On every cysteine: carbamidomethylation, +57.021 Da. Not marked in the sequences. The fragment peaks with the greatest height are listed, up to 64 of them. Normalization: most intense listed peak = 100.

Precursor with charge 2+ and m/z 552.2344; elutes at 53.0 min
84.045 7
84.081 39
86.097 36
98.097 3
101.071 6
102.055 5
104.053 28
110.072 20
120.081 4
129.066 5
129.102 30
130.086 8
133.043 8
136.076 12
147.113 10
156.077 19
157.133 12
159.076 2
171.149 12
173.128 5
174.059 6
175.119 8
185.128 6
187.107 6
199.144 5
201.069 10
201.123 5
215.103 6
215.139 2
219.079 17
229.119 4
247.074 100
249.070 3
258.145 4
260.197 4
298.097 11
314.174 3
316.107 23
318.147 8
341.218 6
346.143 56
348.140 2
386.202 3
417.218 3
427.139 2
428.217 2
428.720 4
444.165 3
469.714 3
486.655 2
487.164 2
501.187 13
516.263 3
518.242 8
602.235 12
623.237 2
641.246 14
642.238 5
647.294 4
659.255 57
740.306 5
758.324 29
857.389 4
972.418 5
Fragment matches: 156.077 -> y1; 316.107 -> y2; 444.165 -> y3; 501.187 -> y4; 602.235 -> y5; 659.255 -> y6; 758.324 -> y7; 857.389 -> y8; 972.418 -> y9; 247.074 -> b2; 346.143 -> b3; 298.097 -> y2-H2O; 427.139 -> y3-NH3; 641.246 -> y6-H2O; 219.079 -> a2; 318.147 -> a3; 159.076 -> int. GT; 171.149 -> int. VV-CO; 187.107 -> int. DV-CO; 199.144 -> int. VV; 215.103 -> int. DV; 258.145 -> int. VGT; 84.045 -> Q-NH3 immonium; 101.071 -> Q immonium; 104.053 -> M immonium; 110.072 -> H immonium; 133.043 -> C(cam) immonium
What it could be:
1. MDVVGTGQCH (confidence 99%)
Mods: only the fixed ones
Molecular formula: C43H70N14O16S2
Calculated mass: 1102.4536 Da
Error: +0.6 ppm
Explained intensity: 64%
Bond coverage: 9 of 9
Species: Homo sapiens

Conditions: Sample source (organism): Homo sapiens. The sample: material: peripheral blood mononuclear cell nuclear extract; treatment: none (nuclear proteome); extract: nuclear extract, FASP digest; method: label-free, UPS2 spike-in. The spectra were recorded with HCD fragmentation.